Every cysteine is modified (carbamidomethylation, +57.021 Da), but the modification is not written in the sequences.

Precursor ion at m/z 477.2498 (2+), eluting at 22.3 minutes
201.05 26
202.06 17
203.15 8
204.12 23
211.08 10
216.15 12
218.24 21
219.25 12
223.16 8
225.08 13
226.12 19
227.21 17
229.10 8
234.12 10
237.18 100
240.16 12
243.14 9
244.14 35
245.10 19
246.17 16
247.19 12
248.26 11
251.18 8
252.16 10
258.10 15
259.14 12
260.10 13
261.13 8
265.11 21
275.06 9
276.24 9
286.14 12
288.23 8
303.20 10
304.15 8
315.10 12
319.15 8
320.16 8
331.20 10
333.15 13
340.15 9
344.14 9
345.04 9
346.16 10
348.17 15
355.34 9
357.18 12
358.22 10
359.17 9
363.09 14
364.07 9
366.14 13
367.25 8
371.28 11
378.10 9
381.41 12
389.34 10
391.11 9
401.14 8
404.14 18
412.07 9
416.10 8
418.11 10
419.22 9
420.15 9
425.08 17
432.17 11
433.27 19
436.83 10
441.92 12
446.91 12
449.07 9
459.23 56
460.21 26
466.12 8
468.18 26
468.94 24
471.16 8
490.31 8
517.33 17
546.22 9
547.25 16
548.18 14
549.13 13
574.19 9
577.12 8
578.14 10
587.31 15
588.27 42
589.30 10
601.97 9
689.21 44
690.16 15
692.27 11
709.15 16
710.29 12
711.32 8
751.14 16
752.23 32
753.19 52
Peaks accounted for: 204.12 y2 | 333.15 y3 | 404.14 y4 | 517.33 y5 | 588.27 y6 | 689.21 y7 | 265.11 b2 | 366.14 b3 | 237.18 a2 | 468.18 parent-H2O++ | 589.30 y6 isotope | 690.16 y7 isotope
Proposed sequence: TYTAIAEGK
Estimated confidence: 0.99
Modifications: none
Calculated monoisotopic mass: 952.4866 Da
Precursor mass error: -1.6 ppm
Bond coverage: 6 of 8
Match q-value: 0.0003
Protein match: Uncharacterized RNA pseudouridine synthase YhcT (yhcT, P54604)
Neutral mass: 952.485 Da
Stretches of unproven order: T1-Y2, G8-K9

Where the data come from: Organism: Bacillus subtilis subsp. subtilis NCIB 3610 = ATCC 6051 = DSM 10. Proteins were subjected to digestion with trypsin. Ion dissociation was performed by HCD. Fragment m/z values are accurate only to about 0.5.